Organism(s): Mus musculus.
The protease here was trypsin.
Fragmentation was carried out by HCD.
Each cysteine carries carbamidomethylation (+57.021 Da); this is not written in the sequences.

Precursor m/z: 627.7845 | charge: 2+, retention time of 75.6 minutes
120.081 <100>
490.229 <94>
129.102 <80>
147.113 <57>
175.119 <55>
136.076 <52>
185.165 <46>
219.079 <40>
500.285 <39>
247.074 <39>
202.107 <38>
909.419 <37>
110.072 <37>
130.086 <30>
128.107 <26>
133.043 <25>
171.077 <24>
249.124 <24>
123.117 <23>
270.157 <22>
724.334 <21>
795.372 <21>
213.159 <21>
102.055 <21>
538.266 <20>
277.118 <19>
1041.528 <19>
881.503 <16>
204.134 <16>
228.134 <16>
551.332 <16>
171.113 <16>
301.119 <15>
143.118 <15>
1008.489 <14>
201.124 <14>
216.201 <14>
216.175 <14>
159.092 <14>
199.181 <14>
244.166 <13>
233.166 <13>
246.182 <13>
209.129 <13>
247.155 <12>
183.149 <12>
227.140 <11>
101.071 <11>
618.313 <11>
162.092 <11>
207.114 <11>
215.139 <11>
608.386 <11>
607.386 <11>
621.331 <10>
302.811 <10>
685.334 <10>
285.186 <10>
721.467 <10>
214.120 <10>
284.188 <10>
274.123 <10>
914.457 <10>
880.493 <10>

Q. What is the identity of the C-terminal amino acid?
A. Arginine [R].

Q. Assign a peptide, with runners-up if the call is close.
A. DMVNAWFSER
Confidence: high

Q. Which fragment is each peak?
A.
imm. E	102.055
imm. F	120.081
imm. W	159.092
y1	175.119
a2	219.079
b2	247.074
y4	538.266
y5	724.334
y6	795.372
y7	909.419
y8	1008.489

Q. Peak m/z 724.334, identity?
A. That peak, m/z 724.334, is y5: the last 5 residues (WFSER), charge 1+.

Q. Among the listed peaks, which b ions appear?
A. b2.

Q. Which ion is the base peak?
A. That peak, m/z 120.081, is imm. F: the immonium ion of phenylalanine.

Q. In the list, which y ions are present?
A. y1, y4, y5, y6, y7 and y8.